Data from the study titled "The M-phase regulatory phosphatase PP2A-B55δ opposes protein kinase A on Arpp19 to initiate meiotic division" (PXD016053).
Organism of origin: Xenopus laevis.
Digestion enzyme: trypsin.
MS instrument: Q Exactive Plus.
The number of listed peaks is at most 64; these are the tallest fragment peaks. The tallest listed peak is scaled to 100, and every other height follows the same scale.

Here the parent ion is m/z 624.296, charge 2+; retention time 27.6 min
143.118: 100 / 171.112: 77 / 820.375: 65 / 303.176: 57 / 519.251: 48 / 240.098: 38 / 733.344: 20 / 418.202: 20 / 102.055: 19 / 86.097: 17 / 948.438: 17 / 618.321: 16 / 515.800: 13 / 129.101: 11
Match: GLEQSDVTN(+0.98)GAR
ID confidence: high
Lower-ranked matches: none
Mods: deamidation on N9; Calculated monoisotopic mass: 1246.5790 Da; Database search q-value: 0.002; Precursor neutral mass: 1246.577 Da; Stretches of unproven order: G1-L2, G10-R12
Fragment annotation:
143.118: a2
171.112: b2
820.375: y8
303.176: y3
519.251: y5
733.344: y7
418.202: y4
102.055: imm(E)
86.097: imm(L/I)
948.438: y9
618.321: y6